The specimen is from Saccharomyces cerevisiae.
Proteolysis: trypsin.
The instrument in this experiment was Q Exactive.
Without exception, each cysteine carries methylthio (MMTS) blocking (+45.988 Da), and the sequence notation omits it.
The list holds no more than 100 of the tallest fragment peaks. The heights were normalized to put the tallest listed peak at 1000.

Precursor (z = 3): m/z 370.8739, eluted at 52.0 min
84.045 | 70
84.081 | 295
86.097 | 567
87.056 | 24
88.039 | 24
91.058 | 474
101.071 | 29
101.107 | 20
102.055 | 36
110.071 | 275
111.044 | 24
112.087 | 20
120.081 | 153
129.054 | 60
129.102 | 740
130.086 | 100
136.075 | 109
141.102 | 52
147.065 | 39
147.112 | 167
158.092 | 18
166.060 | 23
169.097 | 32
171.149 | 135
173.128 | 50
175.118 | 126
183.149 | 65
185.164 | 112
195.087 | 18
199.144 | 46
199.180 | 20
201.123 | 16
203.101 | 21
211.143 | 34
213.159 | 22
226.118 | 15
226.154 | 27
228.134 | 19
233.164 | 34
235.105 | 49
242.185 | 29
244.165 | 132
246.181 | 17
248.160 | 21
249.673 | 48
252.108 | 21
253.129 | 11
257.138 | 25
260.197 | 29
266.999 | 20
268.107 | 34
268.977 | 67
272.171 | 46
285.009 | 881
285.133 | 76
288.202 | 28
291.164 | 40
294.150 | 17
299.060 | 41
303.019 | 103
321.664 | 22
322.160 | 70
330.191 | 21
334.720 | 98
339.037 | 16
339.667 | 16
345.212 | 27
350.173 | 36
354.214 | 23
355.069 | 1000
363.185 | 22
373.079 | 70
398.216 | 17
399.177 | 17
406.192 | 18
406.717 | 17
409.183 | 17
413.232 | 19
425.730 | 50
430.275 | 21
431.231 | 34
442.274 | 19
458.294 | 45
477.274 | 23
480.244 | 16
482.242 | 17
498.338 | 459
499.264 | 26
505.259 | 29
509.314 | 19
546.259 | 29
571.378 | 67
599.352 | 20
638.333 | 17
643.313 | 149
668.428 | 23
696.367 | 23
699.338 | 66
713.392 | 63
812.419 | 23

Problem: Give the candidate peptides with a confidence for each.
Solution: LFHNLNQPK, probability 99%

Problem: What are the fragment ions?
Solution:
84.045	imm. Q-NH3
84.081	imm. K-NH3
86.097	imm. L/I
87.056	imm. N
101.071	imm. Q
101.107	imm. K
110.071	imm. H
120.081	imm. F
129.102	y1-H2O
130.086	y1-NH3
147.112	y1
226.154	y2-H2O
233.164	a2
244.165	y2
354.214	y3-H2O
398.216	b3
425.730	y7 2+
499.264	y8 2+
599.352	y5
696.367	y6-NH3
713.392	y6

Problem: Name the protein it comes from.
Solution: Putative glycosyltransferase HOC1 (HOC1, P47124), residues 340 to 348.

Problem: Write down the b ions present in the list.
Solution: b3.